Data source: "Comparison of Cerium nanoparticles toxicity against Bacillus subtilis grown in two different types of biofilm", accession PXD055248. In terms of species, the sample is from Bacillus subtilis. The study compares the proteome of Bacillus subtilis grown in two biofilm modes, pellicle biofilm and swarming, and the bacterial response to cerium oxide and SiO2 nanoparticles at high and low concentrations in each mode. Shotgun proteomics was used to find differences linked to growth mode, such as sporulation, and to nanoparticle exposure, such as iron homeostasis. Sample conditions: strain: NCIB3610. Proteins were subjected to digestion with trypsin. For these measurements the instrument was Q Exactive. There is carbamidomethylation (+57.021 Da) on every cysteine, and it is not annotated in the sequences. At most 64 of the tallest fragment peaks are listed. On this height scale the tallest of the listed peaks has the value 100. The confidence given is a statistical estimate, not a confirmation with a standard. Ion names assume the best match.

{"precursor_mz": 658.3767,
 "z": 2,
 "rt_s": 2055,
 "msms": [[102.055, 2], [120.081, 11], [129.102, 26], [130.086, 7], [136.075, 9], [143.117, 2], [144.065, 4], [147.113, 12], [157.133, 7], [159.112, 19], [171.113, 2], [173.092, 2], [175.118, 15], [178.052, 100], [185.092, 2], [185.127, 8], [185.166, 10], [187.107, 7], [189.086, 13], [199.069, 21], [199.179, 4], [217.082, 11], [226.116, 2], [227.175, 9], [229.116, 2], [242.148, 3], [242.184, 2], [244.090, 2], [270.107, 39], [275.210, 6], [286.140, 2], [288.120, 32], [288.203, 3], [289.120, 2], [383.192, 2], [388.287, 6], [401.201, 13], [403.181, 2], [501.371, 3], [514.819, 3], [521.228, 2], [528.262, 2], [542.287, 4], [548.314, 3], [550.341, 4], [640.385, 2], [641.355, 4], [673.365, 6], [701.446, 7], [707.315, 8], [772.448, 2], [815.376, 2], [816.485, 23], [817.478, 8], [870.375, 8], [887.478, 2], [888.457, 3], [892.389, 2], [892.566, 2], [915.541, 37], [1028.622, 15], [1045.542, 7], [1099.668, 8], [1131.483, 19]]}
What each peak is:
| m/z | ion |
|---|---|
| 102.055 | immonium E |
| 129.102 | y1-H2O |
| 130.086 | y1-NH3 |
| 147.113 | y1 |
| 157.133 | int(AL-CO) |
| 173.092 | int(TA) |
| 185.127 | int(AL) |
| 189.086 | a2 |
| 199.069 | b2-H2O |
| 199.179 | int(LL-CO) |
| 217.082 | b2 |
| 227.175 | int(LL) |
| 242.184 | int(LK) |
| 270.107 | b3-H2O |
| 275.210 | y2 |
| 288.120 | b3 |
| 383.192 | b4-H2O |
| 388.287 | y3 |
| 401.201 | b4 |
| 501.371 | y4 |
| 514.819 | y9++ |
| 550.341 | y10++ |
| 701.446 | y6 |
| 815.376 | b8 |
| 816.485 | y7 |
| 915.541 | y8 |
| 1028.622 | y9 |
| 1099.668 | y10 |
Leading candidate: DTALVDEALLKK (0.99)
PTMs: none | Theoretical neutral mass: 1314.7395 Da | Bonds covered: 9 of 11 | Taxon: Bacillus subtilis | Precursor neutral mass: 1314.739 Da | Residues the ladder does not order: D1-T2, E7-A8